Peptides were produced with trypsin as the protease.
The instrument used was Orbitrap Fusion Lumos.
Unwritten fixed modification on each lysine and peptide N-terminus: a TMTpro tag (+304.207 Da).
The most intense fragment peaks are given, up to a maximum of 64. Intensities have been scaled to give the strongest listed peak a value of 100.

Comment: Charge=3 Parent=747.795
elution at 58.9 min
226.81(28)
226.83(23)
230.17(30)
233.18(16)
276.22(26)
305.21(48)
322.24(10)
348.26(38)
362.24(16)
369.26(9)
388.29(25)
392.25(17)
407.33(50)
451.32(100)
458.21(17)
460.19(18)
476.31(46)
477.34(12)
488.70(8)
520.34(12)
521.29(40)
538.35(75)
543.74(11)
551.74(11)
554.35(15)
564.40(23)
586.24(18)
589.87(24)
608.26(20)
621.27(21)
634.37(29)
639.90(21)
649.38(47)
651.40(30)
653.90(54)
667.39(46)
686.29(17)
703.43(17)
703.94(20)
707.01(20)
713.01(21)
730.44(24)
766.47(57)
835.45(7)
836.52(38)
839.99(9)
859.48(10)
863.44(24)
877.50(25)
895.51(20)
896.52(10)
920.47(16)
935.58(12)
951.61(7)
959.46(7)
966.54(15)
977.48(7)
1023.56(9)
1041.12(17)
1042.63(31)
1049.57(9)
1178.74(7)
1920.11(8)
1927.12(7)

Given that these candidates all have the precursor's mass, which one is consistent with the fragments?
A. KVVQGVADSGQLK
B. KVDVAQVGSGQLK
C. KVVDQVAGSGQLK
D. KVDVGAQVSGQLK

Option D: KVDVGAQVSGQLK. b and y ions matched: 5 for A, 7 for B, 7 for C and 12 for D.

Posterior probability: 0.99
Matched peaks: intact tag (305.21), b1++ (369.26), y1 (451.32), b3++ (476.31), b5++ (554.35), y2 (564.40), b6++ (589.87), b7++ (653.90), b8++ (703.43), b8++ isotope (703.94), y5 (836.52), y6 (935.58), b3 (951.61), b6 (1178.74)